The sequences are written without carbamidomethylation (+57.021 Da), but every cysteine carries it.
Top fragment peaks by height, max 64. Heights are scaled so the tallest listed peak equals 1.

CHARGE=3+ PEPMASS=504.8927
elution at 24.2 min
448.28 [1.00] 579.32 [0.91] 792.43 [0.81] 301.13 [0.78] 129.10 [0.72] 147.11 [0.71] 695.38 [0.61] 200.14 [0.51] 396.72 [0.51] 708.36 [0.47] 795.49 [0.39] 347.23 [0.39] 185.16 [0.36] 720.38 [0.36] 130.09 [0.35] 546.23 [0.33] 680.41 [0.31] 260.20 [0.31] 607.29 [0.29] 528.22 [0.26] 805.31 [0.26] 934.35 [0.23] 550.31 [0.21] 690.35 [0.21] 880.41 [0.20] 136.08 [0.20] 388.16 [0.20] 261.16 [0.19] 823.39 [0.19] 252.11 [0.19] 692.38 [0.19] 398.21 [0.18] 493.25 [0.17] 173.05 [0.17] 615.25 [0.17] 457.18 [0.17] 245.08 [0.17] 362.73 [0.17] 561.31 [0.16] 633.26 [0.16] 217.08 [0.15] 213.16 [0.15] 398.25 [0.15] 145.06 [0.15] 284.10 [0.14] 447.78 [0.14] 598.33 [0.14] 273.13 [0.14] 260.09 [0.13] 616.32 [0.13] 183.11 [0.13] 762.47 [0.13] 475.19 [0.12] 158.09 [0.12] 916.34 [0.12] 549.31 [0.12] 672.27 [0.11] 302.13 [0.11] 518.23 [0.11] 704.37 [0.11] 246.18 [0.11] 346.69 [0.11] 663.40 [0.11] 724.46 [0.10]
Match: YHSSASGDEMTSLK [99%]
Bond coverage: 12 of 13 | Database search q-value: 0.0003 | Stretches of unproven order: Y1-H2
Interpreted peaks:
mz,ion
129.10,y1-H2O
130.09,y1-NH3
136.08,imm Y
145.06,int. SG
147.11,y1
173.05,int. GD
217.08,int. DE-CO
245.08,int. DE
260.09,int. SGD
260.20,y2
273.13,a2
301.13,b2
347.23,y3
388.16,b3
448.28,y4
457.18,b4-H2O
475.19,b4
518.23,a5
528.22,b5-H2O
546.23,b5
561.31,y5-H2O
579.32,y5
615.25,b6-H2O
633.26,b6
672.27,b7-H2O
690.35,y6-H2O
708.36,y6
805.31,b8
823.39,y7
880.41,y8
916.34,b9-H2O
934.35,b9

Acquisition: Protease used: trypsin. Instrument: Orbitrap Fusion Lumos.